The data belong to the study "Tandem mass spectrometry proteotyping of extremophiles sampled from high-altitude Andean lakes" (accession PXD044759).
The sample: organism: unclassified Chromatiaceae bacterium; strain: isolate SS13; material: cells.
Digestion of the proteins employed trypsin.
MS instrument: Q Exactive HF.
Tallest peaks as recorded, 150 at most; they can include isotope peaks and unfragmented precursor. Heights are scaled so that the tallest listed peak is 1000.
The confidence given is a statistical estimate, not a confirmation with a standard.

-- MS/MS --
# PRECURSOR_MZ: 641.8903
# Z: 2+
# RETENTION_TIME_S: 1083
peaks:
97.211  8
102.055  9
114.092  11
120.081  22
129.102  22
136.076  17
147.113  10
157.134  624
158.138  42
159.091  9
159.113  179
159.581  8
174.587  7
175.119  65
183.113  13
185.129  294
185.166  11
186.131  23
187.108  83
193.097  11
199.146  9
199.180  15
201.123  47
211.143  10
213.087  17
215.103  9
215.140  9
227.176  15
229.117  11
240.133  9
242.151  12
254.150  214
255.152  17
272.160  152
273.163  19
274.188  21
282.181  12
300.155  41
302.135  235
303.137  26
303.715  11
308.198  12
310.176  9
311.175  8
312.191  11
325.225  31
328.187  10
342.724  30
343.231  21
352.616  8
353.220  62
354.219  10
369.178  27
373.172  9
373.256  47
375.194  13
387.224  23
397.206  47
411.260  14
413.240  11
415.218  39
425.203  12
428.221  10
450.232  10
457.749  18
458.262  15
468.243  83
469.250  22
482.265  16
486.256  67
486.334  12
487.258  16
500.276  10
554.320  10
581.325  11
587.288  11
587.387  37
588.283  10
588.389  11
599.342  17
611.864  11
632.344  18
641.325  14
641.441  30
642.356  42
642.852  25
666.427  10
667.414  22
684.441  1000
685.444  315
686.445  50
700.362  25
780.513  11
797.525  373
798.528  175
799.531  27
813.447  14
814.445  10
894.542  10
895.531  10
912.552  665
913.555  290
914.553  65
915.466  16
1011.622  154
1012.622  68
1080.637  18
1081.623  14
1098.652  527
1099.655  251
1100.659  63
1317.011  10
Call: AISVDLPTIVVR, probability 99%
Modifications: none | Elemental formula: C58H103N15O17 | Precursor mass error: +0.3 ppm | Bond coverage: 9 of 11 | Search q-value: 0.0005 | Order not shown by the fragments: A1-I2, T8-I9
Matched peaks:
a2 157.134
a2 13C 158.138
int(SV-CO) 159.113
y1 175.119
int(IS-H2O) 183.113
b2 185.129
b2 13C 186.131
int(SV) 187.108
int(VV) 199.146
int(IS) 201.123
int(LP) 211.143
int(VD) 215.103
int(TI) 215.140
int(DL) 229.117
b3-H2O 254.150
b3-H2O 13C 255.152
b3 272.160
b3 13C 273.163
y2 274.188
int(SVD) 302.135
int(SVD) 13C 303.137
int(LPT) 312.191
int(VDL) 328.187
y6(2+) 342.724
b4-H2O 353.220
y3 373.256
int(PTIV) 411.260
int(ISVD) 415.218
a5 458.262
b5-H2O 468.243
b5-H2O 13C 469.250
b5 486.256
b5 13C 487.258
b6-H2O 581.325
y5 587.387
y5 13C 588.389
b6 599.342
y6-H2O 666.427
y6-NH3 667.414
y6 684.441
y6 13C 685.444
y6 13C2 686.445
y7 797.525
y7 13C 798.528
y7 13C2 799.531
y8-H2O 894.542
y8-NH3 895.531
y8 912.552
y8 13C 913.555
y8 13C2 914.553
y9 1011.622
y9 13C 1012.622
y10-H2O 1080.637
y10-NH3 1081.623
y10 1098.652
y10 13C 1099.655
y10 13C2 1100.659